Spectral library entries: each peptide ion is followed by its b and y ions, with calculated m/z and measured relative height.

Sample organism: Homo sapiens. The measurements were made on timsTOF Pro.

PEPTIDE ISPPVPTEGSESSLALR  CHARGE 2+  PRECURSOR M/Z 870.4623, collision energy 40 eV
472.32 : 77 "y4";
494.30 : 71 "b5";
646.39 : 100 "y6";
775.43 : 57 "y7";
821.44 : 51 "b8";
862.46 : 93 "y8";
919.48 : 66 "y9";
1048.53 : 72 "y10";
1246.63 : 11 "y12";
1268.60 : 11 "b13";
1442.75 : 29 "y14"

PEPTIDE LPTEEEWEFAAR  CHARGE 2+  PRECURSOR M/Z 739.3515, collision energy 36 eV
312.19 : 48 "b3";
441.23 : 40 "b4";
464.26 : 56 "y4";
570.28 : 25 "b5";
593.30 : 57 "y5";
699.32 : 46 "b6";
779.38 : 42 "y6";
885.40 : 63 "b7";
908.43 : 78 "y7";
1014.44 : 34 "b8";
1037.47 : 100 "y8";
1166.51 : 49 "y9";
1267.56 : 48 "y10";
1364.61 : 77 "y11"

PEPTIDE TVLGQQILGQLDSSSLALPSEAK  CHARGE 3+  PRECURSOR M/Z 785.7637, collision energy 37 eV
201.12 : 69 "b2";
347.19 : 43 "y3";
434.22 : 24 "y4";
499.29 : 50 "b5";
531.28 : 79 "y5";
627.35 : 38 "b6";
644.36 : 100 "y6";
715.40 : 54 "y7";
740.43 : 37 "b7";
828.48 : 27 "y8";
853.51 : 16 "b8";
910.54 : 54 "b9";
915.51 : 69 "y9";
1002.55 : 43 "y10";
1038.59 : 24 "b10";
1089.58 : 18 "y11";
1151.68 : 50 "b11";
1204.61 : 42 "y12";
1317.69 : 28 "y13";
1353.74 : 36 "b13"

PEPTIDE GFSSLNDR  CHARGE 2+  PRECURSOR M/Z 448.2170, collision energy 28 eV
290.15 : 47 "y2";
404.19 : 50 "y3";
517.27 : 47 "y4";
604.30 : 44 "y5";
691.34 : 100 "y6"

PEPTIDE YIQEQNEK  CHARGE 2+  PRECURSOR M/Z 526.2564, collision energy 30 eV
405.21 : 100 "b3";
518.26 : 48 "y4";
534.26 : 39 "b4";
647.30 : 70 "y5";
775.36 : 83 "y6";
776.36 : 53 "b6";
888.44 : 48 "y7"

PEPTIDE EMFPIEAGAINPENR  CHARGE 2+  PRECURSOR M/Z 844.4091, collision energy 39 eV
261.09 : 63 "b2";
408.16 : 100 "b3";
505.21 : 33 "b4";
515.26 : 41 "y4";
618.30 : 46 "b5";
629.30 : 39 "y5";
742.38 : 46 "y6";
747.34 : 54 "b6";
813.42 : 45 "y7";
870.44 : 54 "y8";
875.40 : 60 "b8";
941.48 : 96 "y9";
1059.52 : 44 "b10";
1070.52 : 36 "y10";
1183.61 : 48 "y11";
1280.66 : 69 "y12"

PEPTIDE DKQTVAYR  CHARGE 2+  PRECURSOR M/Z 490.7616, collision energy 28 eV
244.13 : 44 "b2";
338.18 : 65 "y2";
372.19 : 57 "b3";
409.22 : 39 "y3";
473.24 : 41 "b4";
508.29 : 75 "y4";
609.34 : 44 "y5";
737.39 : 100 "y6"

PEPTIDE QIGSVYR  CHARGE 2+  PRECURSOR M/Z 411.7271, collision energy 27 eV
338.18 : 23 "y2";
437.25 : 38 "y3";
524.28 : 17 "y4";
581.30 : 100 "y5";
694.39 : 19 "y6"

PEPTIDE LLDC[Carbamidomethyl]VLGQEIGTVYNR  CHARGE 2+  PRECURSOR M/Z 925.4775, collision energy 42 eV
452.23 : 53 "y3";
551.29 : 26 "y4";
601.30 : 23 "b5";
709.36 : 54 "y6";
714.39 : 49 "b6";
822.45 : 100 "y7";
899.47 : 36 "b8";
951.49 : 12 "y8";
1136.57 : 17 "y10";
1249.65 : 50 "y11";
1348.72 : 38 "y12"

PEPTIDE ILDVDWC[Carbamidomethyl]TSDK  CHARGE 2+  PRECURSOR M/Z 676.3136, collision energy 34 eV
342.20 : 61 "b3";
441.27 : 12 "b4";
796.33 : 28 "y6";
911.36 : 100 "y7";
1010.42 : 31 "y8";
1205.51 : 34 "b10";
1238.54 : 32 "y10"